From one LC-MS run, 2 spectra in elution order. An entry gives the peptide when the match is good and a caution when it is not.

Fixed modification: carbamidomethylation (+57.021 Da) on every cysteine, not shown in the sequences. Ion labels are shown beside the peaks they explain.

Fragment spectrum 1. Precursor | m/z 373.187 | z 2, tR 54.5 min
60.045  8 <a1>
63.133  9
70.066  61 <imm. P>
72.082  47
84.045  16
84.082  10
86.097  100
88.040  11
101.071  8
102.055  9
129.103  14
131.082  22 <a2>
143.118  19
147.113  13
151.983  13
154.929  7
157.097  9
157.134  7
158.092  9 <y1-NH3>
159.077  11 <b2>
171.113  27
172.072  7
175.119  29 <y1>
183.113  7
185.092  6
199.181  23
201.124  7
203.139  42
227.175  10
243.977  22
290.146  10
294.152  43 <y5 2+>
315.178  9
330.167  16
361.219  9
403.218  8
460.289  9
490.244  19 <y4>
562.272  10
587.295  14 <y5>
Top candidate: SAPSMPR
Certainty: 0.75
Other contenders: something else, probability 0.25

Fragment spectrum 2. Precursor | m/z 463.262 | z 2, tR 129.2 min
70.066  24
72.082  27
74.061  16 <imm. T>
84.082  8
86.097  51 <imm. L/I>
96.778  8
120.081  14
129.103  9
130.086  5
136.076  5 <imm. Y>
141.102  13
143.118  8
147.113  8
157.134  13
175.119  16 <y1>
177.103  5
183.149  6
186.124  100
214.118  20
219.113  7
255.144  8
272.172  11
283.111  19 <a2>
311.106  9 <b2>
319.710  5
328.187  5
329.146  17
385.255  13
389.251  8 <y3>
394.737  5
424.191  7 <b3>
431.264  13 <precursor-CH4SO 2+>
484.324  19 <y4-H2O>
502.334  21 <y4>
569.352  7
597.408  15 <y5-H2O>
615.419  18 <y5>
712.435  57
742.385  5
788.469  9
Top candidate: M(ox)YLLTIR
Certainty: 0.70
Other contenders: something else, probability 0.30

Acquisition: Digest: trypsin. These are HCD spectra acquired on Q Exactive.